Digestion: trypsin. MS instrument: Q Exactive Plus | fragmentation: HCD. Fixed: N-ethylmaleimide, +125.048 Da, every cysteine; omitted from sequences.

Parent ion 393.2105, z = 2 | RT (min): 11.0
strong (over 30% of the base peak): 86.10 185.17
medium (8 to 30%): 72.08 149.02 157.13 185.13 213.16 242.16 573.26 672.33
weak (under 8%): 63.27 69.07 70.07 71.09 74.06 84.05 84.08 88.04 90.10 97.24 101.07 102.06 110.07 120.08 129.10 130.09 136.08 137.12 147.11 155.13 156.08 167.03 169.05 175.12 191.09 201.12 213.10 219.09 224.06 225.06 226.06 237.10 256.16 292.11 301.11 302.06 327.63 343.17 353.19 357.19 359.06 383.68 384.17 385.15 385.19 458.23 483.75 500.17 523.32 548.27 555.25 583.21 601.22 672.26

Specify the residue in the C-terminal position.
Residue: lysine (K).

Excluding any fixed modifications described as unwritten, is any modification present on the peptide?
Yes. The peptide carries the following: a heavy SILAC label on K7.

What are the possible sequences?
1. IVDTDSK(+8) (prob. 0.99)

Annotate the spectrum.
72.08 immonium V; 74.06 immonium T; 86.10 immonium L/I; 88.04 immonium D; 137.12 y1-H2O; 155.13 y1; 185.17 a2; 213.16 b2; 242.16 y2; 357.19 y3; 458.23 y4; 555.25 y5-H2O; 573.26 y5; 672.33 y6

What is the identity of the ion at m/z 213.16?
m/z 213.16, ion b2, the first 2 residues (IV), charge 1+.

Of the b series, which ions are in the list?
b2.